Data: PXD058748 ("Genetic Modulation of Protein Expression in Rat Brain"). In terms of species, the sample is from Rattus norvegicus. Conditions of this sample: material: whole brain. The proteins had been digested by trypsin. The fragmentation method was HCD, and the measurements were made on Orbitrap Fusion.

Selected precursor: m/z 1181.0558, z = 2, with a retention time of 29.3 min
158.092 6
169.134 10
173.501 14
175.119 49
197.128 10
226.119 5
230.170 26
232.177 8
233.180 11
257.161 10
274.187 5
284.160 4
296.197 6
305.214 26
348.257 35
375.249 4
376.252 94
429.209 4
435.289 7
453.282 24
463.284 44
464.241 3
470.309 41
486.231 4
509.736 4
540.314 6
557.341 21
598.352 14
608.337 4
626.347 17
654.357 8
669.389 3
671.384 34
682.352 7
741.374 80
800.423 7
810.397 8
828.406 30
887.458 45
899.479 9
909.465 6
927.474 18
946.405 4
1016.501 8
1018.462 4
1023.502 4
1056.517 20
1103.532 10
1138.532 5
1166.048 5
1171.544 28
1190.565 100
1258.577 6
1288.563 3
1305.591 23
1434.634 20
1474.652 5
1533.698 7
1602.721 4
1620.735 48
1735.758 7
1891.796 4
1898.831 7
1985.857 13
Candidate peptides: {"(+304.21)-ASYDSVEDSSESENSPVVR": "confident"}
Modifications: a TMTpro tag on the N-terminus
Chemical formula: C91[13C]7H154N24[15N]2O41
Theoretical neutral mass: 2360.0940 Da
Intensity explained: 89%
Protein: Protein piccolo (Pclo, Q9JKS6)
Location: 1455-1473
Species: Rattus norvegicus
Observed mass: 2360.097 Da
Residues whose order the peaks leave open: P16-V17
Assigned peaks:
y1 +R: 175.119
y2 +V: 274.187
y4 +PV: 470.309
y5 +S: 557.341
y6 +N: 671.384
y7 +E: 800.423
y8 +S: 887.458
y9 +E: 1016.501
y10 +S: 1103.532
y11 +S: 1190.565
y12 +D: 1305.591
y13 +E: 1434.634
y14 +V: 1533.698
y15 +S: 1620.735
y16 +D: 1735.758
y17 +Y: 1898.831
y18 +S: 1985.857
b1 +(+304.21)-A: 376.252
b2 +S: 463.284
b3 +Y: 626.347
b4 +D: 741.374
b5 +S: 828.406
b6 +V: 927.474
b7 +E: 1056.517
b8 +D: 1171.544
b9 +S: 1258.577
b11 +SE: 1474.652
b15: 1891.796
y1-NH3: 158.092
y2-NH3: 257.161
y4-NH3: 453.282
y5-NH3: 540.314
y6-NH3: 654.357
y12-NH3: 1288.563
y15-H2O: 1602.721
b3-H2O: 608.337
b5-H2O: 810.397
b6-H2O: 909.465
a1: 348.257
a2: 435.289
a3: 598.352
a6: 899.479
int(PV-CO): 169.134
int(PV): 197.128
int(SPV): 284.160
int(PVV): 296.197
intact tag: 305.214